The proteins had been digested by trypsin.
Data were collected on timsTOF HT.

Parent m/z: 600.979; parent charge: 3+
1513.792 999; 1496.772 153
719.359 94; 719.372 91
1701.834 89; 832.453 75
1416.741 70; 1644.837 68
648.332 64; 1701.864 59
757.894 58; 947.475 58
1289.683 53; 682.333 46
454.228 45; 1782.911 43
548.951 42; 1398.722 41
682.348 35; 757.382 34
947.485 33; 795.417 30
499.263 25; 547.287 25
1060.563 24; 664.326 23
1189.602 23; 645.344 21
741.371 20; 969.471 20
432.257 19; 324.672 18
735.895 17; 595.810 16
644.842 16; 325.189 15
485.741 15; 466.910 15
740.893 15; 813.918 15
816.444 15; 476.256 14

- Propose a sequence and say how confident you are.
  1. VGMPQVEIDIATDKER | 99%

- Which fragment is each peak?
  y3+ +KER (432.257) | y4+ +D (547.287) | y5+ +T (648.332) | y5++ (324.672) | y6+ +A (719.372) | y7+ +I (832.453) | y8+ +D (947.475) | y9+ +I (1060.563) | y10+ +E (1189.602) | y11++ +V (644.842) | y12+ +Q (1416.741) | y13+ +P (1513.792) | y13++ (757.382) | y14+ +M (1644.837) | y14+++ (548.951) | y15+ +G (1701.834) | b7+ (741.371) | b9+ +ID (969.471) | b15++ (813.918) | y12-H2O+ (1398.722) | y13-NH3+ (1496.772) | internal-PQV (325.189) | internal-PQVE (454.228) | y11++ 13C (645.344)